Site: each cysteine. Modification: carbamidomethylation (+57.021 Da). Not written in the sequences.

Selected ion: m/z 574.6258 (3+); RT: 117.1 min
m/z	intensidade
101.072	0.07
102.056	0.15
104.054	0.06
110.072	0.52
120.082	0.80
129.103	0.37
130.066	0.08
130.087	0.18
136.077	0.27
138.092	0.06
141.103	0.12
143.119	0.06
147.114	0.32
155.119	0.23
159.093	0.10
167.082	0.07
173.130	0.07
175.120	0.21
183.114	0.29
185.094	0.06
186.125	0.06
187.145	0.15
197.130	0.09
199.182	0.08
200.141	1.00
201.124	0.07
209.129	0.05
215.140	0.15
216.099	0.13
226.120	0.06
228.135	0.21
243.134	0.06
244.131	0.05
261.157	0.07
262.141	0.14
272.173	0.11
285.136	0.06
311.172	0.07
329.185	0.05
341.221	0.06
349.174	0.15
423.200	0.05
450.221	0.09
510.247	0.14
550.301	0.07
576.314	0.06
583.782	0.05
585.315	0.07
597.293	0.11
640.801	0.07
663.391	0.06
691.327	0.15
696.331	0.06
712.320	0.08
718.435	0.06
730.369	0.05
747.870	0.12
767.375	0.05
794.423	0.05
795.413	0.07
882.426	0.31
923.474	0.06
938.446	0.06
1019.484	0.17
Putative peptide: NLLTNFHGLDFTSDK
Match confidence: 99%
Runners-up: nothing close
Elemental formula: C77H116N20O25 | Intensity explained: 66% | From protein: Small ribosomal subunit protein eS1 (RPS1, P40910) | Protein positions: 95-109 | Taxon: Candida albicans | Neutral mass: 1720.856 Da
Ion assignments: y1 = 147.114 | y2 = 262.141 | y3 = 349.174 | y4 = 450.221 | y5 = 597.293 | y6 = 712.320 | y8 = 882.426 | y9 = 1019.484 | y9^2 = 510.247 | y10^2 = 583.782 | y11^2 = 640.801 | y12^2 = 691.327 | y13^2 = 747.870 | b2 = 228.135 | b3 = 341.221 | y1-H2O = 129.103 | y1-NH3 = 130.087 | y2-H2O = 244.131 | y14-H2O^2 = 795.413 | a2 = 200.141 | int. LT-CO = 187.145 | int. LT-H2O = 197.130 | int. LT = 215.140 | int. TN = 216.099 | int. FH = 285.136 | int. LTN-H2O = 311.172 | int. LTN = 329.185 | int. HGLD = 423.200 | imm. H = 110.072 | imm. F = 120.082

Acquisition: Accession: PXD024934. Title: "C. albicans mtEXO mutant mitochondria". Taxon: Candida albicans. Recorded for this sample: material: isolated mitochondria; extract: FASP trypsin digest. The digest was prepared with trypsin. Note that the data were acquired on LTQ Orbitrap Elite with HCD fragmentation.